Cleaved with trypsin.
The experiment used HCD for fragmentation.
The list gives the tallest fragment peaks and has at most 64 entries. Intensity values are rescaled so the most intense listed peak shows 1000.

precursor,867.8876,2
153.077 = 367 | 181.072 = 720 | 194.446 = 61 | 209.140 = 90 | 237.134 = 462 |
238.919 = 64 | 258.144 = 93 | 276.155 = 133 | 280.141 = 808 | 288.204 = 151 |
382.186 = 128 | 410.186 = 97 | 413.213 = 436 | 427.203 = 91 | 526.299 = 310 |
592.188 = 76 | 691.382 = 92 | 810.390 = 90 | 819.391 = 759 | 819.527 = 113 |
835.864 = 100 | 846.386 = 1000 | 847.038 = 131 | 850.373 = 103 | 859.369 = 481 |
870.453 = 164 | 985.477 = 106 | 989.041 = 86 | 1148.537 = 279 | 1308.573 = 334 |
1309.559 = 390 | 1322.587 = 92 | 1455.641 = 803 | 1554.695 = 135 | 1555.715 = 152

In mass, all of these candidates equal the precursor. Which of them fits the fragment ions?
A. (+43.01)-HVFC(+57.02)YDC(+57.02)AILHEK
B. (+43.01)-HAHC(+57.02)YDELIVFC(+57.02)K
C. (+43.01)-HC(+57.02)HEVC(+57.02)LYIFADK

Best fit: A
Per candidate, the matched b and y ions number 11 for A, 2 for B and 2 for C.

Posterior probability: 99%
Explained peaks: {"280.141": "b2", "1455.641": "y11", "181.072": "b1", "859.369": "prec-17(2+)", "413.213": "y3", "153.077": "a1", "1308.573": "y10", "526.299": "y4", "1148.537": "y9", "870.453": "y7", "1554.695": "y12", "276.155": "y2", "985.477": "y8", "258.144": "y2-18"}